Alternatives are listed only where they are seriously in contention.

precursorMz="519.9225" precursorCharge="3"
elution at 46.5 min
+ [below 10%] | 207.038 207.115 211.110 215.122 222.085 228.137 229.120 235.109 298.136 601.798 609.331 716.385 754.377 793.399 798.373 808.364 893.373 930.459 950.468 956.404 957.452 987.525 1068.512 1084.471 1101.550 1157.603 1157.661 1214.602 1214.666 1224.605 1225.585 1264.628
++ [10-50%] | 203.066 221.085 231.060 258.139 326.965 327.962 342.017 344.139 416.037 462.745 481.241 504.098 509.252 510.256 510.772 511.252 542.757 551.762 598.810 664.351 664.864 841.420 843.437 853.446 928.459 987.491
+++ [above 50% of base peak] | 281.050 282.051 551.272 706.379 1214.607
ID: DDILNGSHPVSFEK [0.99]
Modified residues: none
Formula: C68H104N18O24
Theoretical neutral mass: 1556.7471 Da
Precursor error: -0.9 ppm
Bonds covered: 9 of 13
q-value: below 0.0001
Residues the ladder does not order: S11-K14
Marked peaks: 203.066 = a2; 229.120 = int. DI; 231.060 = b2; 235.109 = int. SF; 344.139 = b3; 510.256 = y4; 542.757 = y10-NH3 2+; 551.272 = y10 2+; 598.810 = y11-H2O 2+; 609.331 = y5; 664.351 = y12 2+; 706.379 = y6; 843.437 = y7; 930.459 = y8; 987.491 = y9; 1101.550 = y10; 1214.607 = y11

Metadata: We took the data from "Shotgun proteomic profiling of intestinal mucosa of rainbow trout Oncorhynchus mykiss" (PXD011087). Sample species: Oncorhynchus mykiss. Sample details: material: posterior intestinal mucosa; treatment: mock exposure (sterile tryptic soya broth); time: 3 days post exposure; extract: FASP tryptic digest. Enzyme used for proteolysis: trypsin. Recorded on TripleTOF 5600.